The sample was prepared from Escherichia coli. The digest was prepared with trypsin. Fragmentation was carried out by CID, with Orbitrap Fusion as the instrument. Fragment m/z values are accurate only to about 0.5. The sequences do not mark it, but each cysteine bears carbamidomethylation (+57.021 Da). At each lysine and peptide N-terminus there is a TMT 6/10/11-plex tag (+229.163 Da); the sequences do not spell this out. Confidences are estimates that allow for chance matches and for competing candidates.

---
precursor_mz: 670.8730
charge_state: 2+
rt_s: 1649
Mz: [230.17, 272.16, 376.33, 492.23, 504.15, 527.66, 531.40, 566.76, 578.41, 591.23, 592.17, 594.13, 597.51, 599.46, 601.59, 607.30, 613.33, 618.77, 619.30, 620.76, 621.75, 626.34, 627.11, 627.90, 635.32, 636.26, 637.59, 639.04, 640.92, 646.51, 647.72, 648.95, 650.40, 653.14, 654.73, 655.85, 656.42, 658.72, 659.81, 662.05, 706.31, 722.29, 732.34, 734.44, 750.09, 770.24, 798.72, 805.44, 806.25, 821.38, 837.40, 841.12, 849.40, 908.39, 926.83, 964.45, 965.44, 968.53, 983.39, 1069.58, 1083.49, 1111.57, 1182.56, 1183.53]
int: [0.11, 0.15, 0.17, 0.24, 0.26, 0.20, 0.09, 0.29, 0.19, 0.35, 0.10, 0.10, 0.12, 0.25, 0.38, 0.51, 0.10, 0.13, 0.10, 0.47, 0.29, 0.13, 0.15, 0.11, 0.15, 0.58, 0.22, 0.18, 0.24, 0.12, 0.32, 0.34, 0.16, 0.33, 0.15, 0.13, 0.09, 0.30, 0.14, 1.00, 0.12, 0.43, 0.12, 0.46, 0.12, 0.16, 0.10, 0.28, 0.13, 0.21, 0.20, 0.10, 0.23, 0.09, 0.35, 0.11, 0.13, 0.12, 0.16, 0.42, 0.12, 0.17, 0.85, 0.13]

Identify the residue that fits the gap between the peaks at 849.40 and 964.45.
The peaks are 115.05 apart, matching aspartate (D) with residue mass 115.03.

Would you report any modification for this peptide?
Negative.

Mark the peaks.
376.33 [y1], 635.32 [y4], 734.44 [y5], 849.40 [y6], 964.45 [y7], 492.23 [b2], 607.30 [b3], 706.31 [b4], 837.40 [b5], 908.39 [b6], 965.44 [b7], 662.05 [parent-H2O²⁺]

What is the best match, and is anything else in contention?
* FDDVMAGK (prob. 0.99)

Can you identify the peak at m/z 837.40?
The ion observed at m/z 837.40 is b5. It represents the first 5 residues (FDDVM), charge 1+.